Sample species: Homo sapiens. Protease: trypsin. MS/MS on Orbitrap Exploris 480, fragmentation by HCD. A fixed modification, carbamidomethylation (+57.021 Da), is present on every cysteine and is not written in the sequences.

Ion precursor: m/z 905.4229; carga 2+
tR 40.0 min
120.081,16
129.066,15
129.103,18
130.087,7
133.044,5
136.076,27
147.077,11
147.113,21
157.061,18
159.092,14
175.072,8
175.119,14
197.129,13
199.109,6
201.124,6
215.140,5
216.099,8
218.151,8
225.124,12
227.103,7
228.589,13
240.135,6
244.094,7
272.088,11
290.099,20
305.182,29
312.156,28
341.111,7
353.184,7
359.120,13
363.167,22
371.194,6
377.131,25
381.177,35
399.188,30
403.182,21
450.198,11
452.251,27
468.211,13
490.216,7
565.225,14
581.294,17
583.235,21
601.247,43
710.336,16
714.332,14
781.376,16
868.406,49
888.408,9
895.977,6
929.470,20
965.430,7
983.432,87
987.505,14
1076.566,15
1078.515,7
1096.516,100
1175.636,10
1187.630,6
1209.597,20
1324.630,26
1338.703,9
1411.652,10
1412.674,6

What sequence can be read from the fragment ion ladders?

The uncharged mass of the precursor at m/z 905.4229 (2+) is 1808.831 Da.

Starting from water plus a proton (19.018), the y series reads from the C-terminus:
y1 147.113: +128.095 = K
y2 218.151: +71.038 = A
y3 305.182: +87.031 = S
y4 452.251: +147.069 = F
y5 581.294: +129.043 = E
y6 710.336: +129.042 = E
y7 781.376: +71.040 = A
y8 868.406: +87.030 = S
y9 983.432: +115.026 = D
y10 1096.516: +113.084 = L/I
y11 1209.597: +113.081 = L/I
y12 1324.630: +115.033 = D
y13 1411.652: +87.022 = S
Delta (MH+ - last y): 398.19 = a gap (residues unknown)

b series | from N-terminus | start H+ (1.007):
b(n) 225.124: +224.117 = a gap (residues unknown)
b(n) 312.156: +87.032 = S
b(n) 399.188: +87.032 = S
b(n) 601.247: +202.059 = a gap, perhaps A + M, or D + S
b(n) 714.332: +113.085 = L/I

What the steps support is [gap 224.117]SSSDLLDSAEEFSAK; they leave the rest open. Any L could be I.

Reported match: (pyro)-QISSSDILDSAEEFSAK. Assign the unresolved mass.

224.117 Da is (pyro)-QI, whose residues add up to 224.116.
The peptide's calculated mass is 1808.832 Da.

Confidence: 0.99
Interpreted peaks: {"imm. F": 120.081, "y1-H2O": 129.103, "y1-NH3": 130.087, "int. SS-CO": 147.077, "y1": 147.113, "int. SS-H2O": 157.061, "int. SS": 175.072, "a2": 197.129, "y2-NH3": 201.124, "y2": 218.151, "b2": 225.124, "int. SSD-H2O": 272.088, "int. SSD": 290.099, "y3": 305.182, "b3": 312.156, "a4": 371.194, "int. SSSD": 377.131, "b4-H2O": 381.177, "b4": 399.188, "int. SSDI": 403.182, "y4": 452.251, "b5-H2O": 468.211, "y5": 581.294, "b6-H2O": 583.235, "b6": 601.247, "y6": 710.336, "b7": 714.332, "y7": 781.376, "y8": 868.406, "y9-H2O": 965.430, "y9": 983.432, "y10-H2O": 1078.515, "y10": 1096.516, "y11": 1209.597, "y12": 1324.630, "y13": 1411.652}